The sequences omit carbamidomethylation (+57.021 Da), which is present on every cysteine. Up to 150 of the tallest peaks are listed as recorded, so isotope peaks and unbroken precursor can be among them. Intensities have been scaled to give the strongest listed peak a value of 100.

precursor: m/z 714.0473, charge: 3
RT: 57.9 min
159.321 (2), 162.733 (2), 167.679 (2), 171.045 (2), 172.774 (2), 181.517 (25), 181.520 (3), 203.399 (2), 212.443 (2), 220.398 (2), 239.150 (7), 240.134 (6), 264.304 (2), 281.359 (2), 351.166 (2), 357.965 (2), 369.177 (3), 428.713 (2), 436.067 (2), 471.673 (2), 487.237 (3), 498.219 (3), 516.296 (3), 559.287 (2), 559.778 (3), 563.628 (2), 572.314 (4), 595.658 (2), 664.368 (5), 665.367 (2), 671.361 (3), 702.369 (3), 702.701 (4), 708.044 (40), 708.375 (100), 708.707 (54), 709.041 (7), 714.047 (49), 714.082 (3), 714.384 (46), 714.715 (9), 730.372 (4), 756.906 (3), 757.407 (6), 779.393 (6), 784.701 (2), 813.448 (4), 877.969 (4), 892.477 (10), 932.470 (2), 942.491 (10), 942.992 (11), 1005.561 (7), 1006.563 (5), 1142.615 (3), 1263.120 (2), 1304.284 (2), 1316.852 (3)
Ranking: {"QKEELAEGLHLIDFEQLK": "99%"}
Modifications: none | Theoretical neutral mass: 2139.1212 Da | Precursor error: -0.5 ppm | Backbone bonds with an ion: 10 of 17 | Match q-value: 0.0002 | Species: Chlamydomonas reinhardtii | Neutral mass: 2139.120 Da | Residues the ladder does not order: A6-L9, F14-K18
Assigned peaks:
664.368 y5
779.393 y6
892.477 y7
1005.561 y8
1142.615 y9
756.906 y13^2
813.448 y14^2
877.969 y15^2
942.491 y16^2
671.361 y17^3
239.150 b2-H2O
240.134 b2-NH3
369.177 b3-NH3
498.219 b4-NH3
559.287 b10-H2O^2
559.778 b10-NH3^2
730.372 b13-NH3^2
708.044 p-H2O^3
708.375 p-NH3^3
714.047 p^3
665.367 y5 M+1
708.707 p-NH3^3 M+1
709.041 p-NH3^3 M+2
714.384 p^3 M+1
714.715 p^3 M+2
757.407 y13^2 M+1
942.992 y16^2 M+1
1006.563 y8 M+1

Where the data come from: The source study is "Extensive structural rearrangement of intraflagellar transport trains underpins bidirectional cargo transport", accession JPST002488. The sample originates from Chlamydomonas reinhardtii. The study determines the structure of retrograde intraflagellar transport trains in Chlamydomonas cilia using cryo-electron tomography and in situ cross-linking mass spectrometry. Cilia from a temperature-sensitive dynein-2 mutant, shifted to the restrictive temperature to enrich retrograde trains, were cross-linked with DSSO during deciliation. Size-exclusion fractions of the digest were analysed by LC-MS in two independent preparations. Recorded for this sample: strain: CC-4422 (dhc1b-3, mt+); genotype: dhc1b-3 temperature-sensitive dynein-2 heavy chain mutant; material: cilia; treatment: 34 °C for 10 hours, in situ DSSO cross-linking; medium: Tris-acetate-phosphate (TAP); extract: DSSO cross-linked peptides, size exclusion chromatography fraction; fraction: SEC C4. Proteolysis: trypsin. What were the spectra measured on? Orbitrap Eclipse.